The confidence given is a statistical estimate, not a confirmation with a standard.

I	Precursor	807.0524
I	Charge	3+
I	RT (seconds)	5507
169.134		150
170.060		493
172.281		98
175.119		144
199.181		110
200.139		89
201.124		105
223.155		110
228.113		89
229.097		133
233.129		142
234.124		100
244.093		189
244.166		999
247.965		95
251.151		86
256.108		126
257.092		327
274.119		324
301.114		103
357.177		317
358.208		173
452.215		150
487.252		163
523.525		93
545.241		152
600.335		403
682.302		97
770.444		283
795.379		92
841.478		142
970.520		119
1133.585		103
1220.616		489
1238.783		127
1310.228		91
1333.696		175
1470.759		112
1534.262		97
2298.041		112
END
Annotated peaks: 201.124 [int IS], 223.155 [int HI-CO], 244.093 [int EN], 244.166 [y2], 251.151 [int HI], 256.108 [b2-H2O], 274.119 [b2], 301.114 [int DAN], 357.177 [int LEN], 358.208 [y3], 487.252 [y4], 600.335 [y5], 770.444 [y7], 841.478 [y8], 970.520 [y9], 1133.585 [y10], 1220.616 [y11], 1333.696 [y12], 1470.759 [y13]
Candidate: WSMDANLMHISYEAGILENPK (99%)
Mods: none
Precursor error: +0.2 ppm
Intensity explained: 60%
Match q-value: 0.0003
Precursor neutral mass: 2418.135 Da
Termini: one end was not made by the enzyme

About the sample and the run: Proteolysis was carried out with trypsin. Acquired on Q Exactive.